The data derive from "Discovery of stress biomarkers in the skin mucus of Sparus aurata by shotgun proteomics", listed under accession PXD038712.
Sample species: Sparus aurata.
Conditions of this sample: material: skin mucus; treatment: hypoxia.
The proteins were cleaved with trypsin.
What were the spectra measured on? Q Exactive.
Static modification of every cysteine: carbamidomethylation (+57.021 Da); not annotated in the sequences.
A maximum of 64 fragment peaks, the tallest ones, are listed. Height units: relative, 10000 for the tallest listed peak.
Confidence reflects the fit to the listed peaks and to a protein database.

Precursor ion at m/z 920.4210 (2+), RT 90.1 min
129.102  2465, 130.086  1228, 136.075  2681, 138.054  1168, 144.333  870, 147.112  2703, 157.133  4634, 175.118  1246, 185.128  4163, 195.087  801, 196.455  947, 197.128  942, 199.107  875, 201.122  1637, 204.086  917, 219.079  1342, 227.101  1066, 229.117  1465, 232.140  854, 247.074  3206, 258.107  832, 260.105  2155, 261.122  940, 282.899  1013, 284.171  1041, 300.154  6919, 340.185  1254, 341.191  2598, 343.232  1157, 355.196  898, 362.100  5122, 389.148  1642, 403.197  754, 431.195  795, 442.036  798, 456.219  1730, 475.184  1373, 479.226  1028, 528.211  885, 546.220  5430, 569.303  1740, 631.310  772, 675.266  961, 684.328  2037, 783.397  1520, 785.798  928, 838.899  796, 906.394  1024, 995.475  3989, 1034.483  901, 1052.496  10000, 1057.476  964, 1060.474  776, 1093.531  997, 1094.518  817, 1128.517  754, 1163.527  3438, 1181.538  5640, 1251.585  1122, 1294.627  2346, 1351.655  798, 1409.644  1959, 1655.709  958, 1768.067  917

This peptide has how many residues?
17 amino acid residues.

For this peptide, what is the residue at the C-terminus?
K = lysine.

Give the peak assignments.
147.112 = y1; 284.171 = y2; 341.191 = y3; 456.219 = y4; 569.303 = y5; 684.328 = y6; 783.397 = y7; 995.475 = y9; 1052.496 = y10; 1181.538 = y11; 1294.627 = y12; 1409.644 = y13; 1655.709 = y15; 185.128 = b2; 300.154 = b3; 431.195 = b4; 546.220 = b5; 129.102 = y1-H2O; 130.086 = y1-NH3; 1034.483 = y10-H2O; 1163.527 = y11-H2O; 528.211 = b5-H2O; 157.133 = a2; 403.197 = a4; 195.087 = internal-GH; 201.122 = internal-ID-CO; 219.079 = internal-DM-CO; 229.117 = internal-ID; 247.074 = internal-DM; 362.100 = internal-DMD; 475.184 = internal-IDMD

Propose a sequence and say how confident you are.
  AIDMDIEGPDVDIDGHK - 99%

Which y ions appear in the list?
y1, y2, y3, y4, y5, y6, y7, y9, y10, y11, y12, y13 and y15.

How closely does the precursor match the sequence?
Theoretical m/z 920.4251; mass error -4.5 ppm.